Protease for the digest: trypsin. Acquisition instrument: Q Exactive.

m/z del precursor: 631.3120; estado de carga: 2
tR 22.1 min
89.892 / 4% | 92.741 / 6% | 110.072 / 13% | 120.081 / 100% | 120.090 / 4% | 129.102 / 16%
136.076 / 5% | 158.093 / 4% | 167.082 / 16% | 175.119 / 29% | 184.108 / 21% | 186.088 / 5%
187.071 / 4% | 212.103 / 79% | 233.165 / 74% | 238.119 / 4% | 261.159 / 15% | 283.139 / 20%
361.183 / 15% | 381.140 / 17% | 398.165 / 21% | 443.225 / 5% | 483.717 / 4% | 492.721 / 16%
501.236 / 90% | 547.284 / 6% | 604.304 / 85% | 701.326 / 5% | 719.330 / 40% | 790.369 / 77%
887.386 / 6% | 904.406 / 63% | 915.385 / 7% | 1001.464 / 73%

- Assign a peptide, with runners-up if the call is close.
  1. FLPNADGSVGQ[Deamidated]R, very high, 98%

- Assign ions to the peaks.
  120.08 = imm. F, 501.24 = y10^2, 604.30 = y6, 212.10 = internal PN, 790.37 = y8, 233.17 = a2, 1001.46 = y10, 904.41 = y9, 719.33 = y7, 175.12 = y1, 184.11 = internal PN-28, 398.17 = internal PNAD, 283.14 = internal PNA, 492.72 = y10-17^2, 361.18 = y3, 261.16 = b2, 547.28 = y5, 887.39 = y9-17, 186.09 = internal NA, 701.33 = y7-18, 443.23 = y4-17, 158.09 = y1-17, 187.07 = internal AD

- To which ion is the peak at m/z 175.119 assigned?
  The signal at m/z 175.119 corresponds to y1, namely the last residue (R), charge 1+.